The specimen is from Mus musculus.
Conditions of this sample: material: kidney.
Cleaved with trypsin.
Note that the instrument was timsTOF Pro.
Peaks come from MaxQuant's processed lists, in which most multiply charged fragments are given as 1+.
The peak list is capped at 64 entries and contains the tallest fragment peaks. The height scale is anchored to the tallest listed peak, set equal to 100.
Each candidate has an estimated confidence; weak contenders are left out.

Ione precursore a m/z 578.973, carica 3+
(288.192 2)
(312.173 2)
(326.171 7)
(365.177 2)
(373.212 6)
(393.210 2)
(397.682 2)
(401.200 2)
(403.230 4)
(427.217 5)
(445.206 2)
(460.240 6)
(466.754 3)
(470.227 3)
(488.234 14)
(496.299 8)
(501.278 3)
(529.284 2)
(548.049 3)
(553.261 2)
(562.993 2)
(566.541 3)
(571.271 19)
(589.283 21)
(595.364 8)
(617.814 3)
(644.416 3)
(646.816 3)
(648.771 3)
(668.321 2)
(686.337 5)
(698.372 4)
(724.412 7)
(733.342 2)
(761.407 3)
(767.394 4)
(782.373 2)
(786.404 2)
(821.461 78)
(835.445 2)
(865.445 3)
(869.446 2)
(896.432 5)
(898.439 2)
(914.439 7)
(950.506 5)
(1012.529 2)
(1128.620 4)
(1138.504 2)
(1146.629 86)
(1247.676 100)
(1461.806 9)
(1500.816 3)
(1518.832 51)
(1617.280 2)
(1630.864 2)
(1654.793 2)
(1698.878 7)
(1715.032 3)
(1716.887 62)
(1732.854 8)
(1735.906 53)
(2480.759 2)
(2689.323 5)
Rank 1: DTGK[+86.0368]TPVEPEVAIHR (prob. 70%)
Observed mass: 1733.897 Da
Peak labels: 312.17: y2 | 496.30: y4 | 595.36: y5 | 724.41: y6 | 821.46: y7 | 950.51: y8 | 1146.63: y10 | 1247.68: y11 | 1461.81: y12 | 1518.83: y13 | 488.23: b4 | 589.28: b5 | 686.34: b6 | 393.21: b7^2+ | 914.44: b8 | 466.75: y8-18^2+ | 1128.62: y10-18 | 1500.82: y13-18 | 470.23: b4-18 | 571.27: b5-18 | 668.32: b6-18 | 767.39: b7-18 | 896.43: b8-18 | 646.82: b12-18^2+ | 460.24: a4 | 326.17: internal-PVE | 427.22: internal-TPVE